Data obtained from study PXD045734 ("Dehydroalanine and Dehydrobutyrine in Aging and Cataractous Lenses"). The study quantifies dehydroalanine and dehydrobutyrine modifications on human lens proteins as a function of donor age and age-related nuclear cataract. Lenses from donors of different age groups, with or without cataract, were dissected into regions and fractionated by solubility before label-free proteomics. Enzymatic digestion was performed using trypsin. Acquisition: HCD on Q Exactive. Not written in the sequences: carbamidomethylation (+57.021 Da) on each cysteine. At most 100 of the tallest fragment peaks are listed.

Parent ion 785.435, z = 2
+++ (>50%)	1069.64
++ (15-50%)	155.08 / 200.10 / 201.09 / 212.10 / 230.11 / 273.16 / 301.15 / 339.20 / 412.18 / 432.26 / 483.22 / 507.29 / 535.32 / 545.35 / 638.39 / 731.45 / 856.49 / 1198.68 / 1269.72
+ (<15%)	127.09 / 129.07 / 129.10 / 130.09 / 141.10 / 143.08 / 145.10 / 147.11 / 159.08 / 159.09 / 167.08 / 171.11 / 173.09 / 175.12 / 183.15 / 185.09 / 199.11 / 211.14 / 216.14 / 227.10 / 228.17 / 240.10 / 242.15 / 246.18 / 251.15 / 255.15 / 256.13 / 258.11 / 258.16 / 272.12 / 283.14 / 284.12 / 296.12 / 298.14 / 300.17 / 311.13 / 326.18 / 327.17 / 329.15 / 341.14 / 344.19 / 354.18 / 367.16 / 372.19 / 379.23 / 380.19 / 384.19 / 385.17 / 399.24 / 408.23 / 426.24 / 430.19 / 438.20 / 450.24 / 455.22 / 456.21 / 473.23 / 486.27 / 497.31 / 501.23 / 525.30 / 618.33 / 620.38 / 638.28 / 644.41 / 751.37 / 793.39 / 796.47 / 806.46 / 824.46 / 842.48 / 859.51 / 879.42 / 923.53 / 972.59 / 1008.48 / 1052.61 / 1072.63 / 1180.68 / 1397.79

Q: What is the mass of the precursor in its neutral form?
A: The value is 1568.855 Da, the product of (m/z − 1.00728) and 2.

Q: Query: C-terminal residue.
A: Lysine [K].

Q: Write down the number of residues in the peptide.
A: Residues: 15.

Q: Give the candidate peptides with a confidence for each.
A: ATGAAEPLQSVLWVK
How sure: secure
Alternatives: -

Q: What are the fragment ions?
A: {"147.11": "y1 +K", "246.18": "y2 +V", "432.26": "y3 +W", "545.35": "y4 +L", "644.41": "y5 +V", "731.45": "y6 +S", "859.51": "y7 +Q", "972.59": "y8 +L", "1069.64": "y9 +P", "535.32": "y9^2+", "1198.68": "y10 +E", "1269.72": "y11 +A", "1397.79": "y13 +GA", "173.09": "b2 +AT", "230.11": "b3 +G", "301.15": "b4 +A", "372.19": "b5 +A", "501.23": "b6 +E", "129.10": "y1-H2O", "130.09": "y1-NH3", "228.17": "y2-H2O", "842.48": "y7-NH3", "1052.61": "y9-NH3", "1180.68": "y10-H2O", "155.08": "b2-H2O", "212.10": "b3-H2O", "283.14": "b4-H2O", "354.18": "b5-H2O", "483.22": "b6-H2O", "145.10": "a2", "273.16": "a4", "344.19": "a5", "473.23": "a6", "129.07": "int. GA", "143.08": "int. AA", "159.08": "int. TG", "183.15": "int. PL-CO", "199.11": "int. EP-CO", "200.10": "int. GAA", "201.09": "int. AE", "211.14": "int. PL", "227.10": "int. EP", "242.15": "int. LQ", "272.12": "int. AAE", "298.14": "int. AEP", "329.15": "int. GAAE", "339.20": "int. PLQ", "399.24": "int. VLW", "426.24": "int. PLQS", "486.27": "int. SVLW", "525.30": "int. PLQSV", "638.39": "int. PLQSVL", "159.09": "Imm-W"}

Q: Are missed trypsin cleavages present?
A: Missed sites: 0.

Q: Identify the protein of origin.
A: Ceramide kinase (CERK, Q8TCT0), residues 3 to 17.

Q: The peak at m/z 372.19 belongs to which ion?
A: m/z: 372.19 | Ion: b5 | Description: the first 5 residues (ATGAA), charge 1+

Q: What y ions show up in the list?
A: y1, y2, y3, y4, y5, y6, y7, y8, y9, y10, y11 and y13.